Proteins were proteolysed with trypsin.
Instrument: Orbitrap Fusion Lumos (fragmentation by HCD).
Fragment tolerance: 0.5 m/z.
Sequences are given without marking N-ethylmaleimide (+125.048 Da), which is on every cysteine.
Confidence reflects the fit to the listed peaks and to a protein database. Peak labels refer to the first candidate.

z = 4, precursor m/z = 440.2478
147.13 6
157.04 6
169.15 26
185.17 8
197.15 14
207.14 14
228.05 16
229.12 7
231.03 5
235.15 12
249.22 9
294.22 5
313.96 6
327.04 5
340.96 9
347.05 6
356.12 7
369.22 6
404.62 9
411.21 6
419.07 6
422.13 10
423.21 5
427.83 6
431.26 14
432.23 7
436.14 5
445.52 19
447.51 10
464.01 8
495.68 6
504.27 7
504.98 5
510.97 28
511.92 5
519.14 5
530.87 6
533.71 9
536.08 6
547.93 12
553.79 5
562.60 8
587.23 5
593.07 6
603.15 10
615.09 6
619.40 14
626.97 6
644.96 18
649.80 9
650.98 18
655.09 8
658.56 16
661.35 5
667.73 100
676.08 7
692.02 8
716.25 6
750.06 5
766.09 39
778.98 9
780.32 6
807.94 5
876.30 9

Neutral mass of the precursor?
Applying (m/z − 1.00728) × 4 yields 1756.962 Da.

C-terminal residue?
Lysine, i.e. K.

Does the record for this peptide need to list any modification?
No, nothing to report.

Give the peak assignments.
y1 147.13; y2 294.22; y5 593.07; y8 876.30; y11^2+ 619.40; y12^2+ 667.73; y14^2+ 766.09; y14^3+ 510.97; b2 228.05; b10^2+ 533.71; b5-NH3 504.27

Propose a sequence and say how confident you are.
VKPVPHSHPSVEGIFK - high

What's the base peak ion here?
The peak at m/z 667.73 comes from y12^2+, that is, the last 12 residues (PHSHPSVEGIFK), charge 2+.

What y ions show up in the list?
y1, y2, y5, y8, y11, y12 and y14.

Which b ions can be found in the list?
b2 and b10.